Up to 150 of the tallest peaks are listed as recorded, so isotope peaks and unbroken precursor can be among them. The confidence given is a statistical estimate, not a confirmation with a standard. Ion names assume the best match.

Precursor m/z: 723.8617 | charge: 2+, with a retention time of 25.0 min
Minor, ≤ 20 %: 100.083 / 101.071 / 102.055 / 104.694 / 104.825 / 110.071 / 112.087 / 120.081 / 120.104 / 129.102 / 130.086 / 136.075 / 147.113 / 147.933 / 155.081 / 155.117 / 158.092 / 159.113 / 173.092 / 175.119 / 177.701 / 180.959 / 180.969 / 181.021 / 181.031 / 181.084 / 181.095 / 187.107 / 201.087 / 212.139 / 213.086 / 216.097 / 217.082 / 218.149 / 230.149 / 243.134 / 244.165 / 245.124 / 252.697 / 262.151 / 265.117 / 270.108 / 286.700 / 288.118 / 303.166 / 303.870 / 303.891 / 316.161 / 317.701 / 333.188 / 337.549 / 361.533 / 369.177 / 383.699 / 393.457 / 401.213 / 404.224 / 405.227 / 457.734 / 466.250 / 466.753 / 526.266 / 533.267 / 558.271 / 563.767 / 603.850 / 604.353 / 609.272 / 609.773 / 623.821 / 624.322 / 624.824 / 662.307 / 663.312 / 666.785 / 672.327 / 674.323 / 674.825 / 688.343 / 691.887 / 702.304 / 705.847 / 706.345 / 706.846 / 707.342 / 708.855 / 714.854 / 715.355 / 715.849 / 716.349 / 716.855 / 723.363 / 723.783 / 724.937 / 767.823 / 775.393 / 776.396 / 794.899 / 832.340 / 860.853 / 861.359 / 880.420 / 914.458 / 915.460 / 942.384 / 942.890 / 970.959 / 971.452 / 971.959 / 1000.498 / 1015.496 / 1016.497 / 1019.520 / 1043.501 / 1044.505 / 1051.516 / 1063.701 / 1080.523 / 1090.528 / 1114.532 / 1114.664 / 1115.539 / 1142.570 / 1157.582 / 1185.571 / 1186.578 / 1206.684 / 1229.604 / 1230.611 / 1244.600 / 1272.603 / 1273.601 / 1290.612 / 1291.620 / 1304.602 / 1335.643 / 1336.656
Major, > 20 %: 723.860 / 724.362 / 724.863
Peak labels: 102.055 imm(E), 112.087 imm(R-NH3), 158.092 y1-NH3, 159.113 int. SV-CO, 173.092 a2, 175.119 y1, 187.107 int. SV, 201.087 b2, 217.082 int. ES, 243.134 int. LE, 245.124 y2-NH3, 262.151 y2, 270.108 b3-H2O, 288.118 b3, 316.161 y3-NH3, 333.188 y3, 369.177 b4-H2O, 404.224 y4, 405.227 y4 iso1, 457.734 b8^2, 466.250 y8^2, 466.753 y8^2 iso1, 533.267 y5, 623.821 y11^2, 624.322 y11^2 iso1, 624.824 y11^2 iso2, 662.307 y6, 663.312 y6 iso1, 672.327 b6, 688.343 y12^2, 714.854 parent-H2O^2, 715.355 parent-H2O^2 iso1, 723.860 parent^2, 724.362 parent^2 iso1, 724.863 parent^2 iso2, 775.393 y7, 776.396 y7 iso1, 914.458 b8, 915.460 b8 iso1, 1015.496 a9, 1016.497 a9 iso1, 1043.501 b9, 1044.505 b9 iso1, 1114.532 b10, 1115.539 b10 iso1, 1142.570 y10-NH3, 1157.582 a11, 1185.571 b11, 1186.578 b11 iso1, 1229.604 y11-NH3, 1230.611 y11-NH3 iso1, 1244.600 a12, 1272.603 b12, 1273.601 b12 iso1
Candidate sequences:
* AESVERLEEAASR | 0.99
Error: -1.5 ppm | Cleavages seen: 11 of 12 | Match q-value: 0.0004 | Protein: Tubulin-specific chaperone C (TBCC, Q15814) | Location: 78-90 | Species: Homo sapiens | Order not fixed by the main ion series: V4-E5

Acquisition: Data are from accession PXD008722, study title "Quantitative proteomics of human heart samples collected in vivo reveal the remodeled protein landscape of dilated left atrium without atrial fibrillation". Source organism: Homo sapiens. Experimental condition: material: right atrium biopsy; clinical group: mitral valve regurgitation; fraction: 9. Proteins were proteolysed with trypsin. MS2 spectra: HCD, acquired on Q Exactive.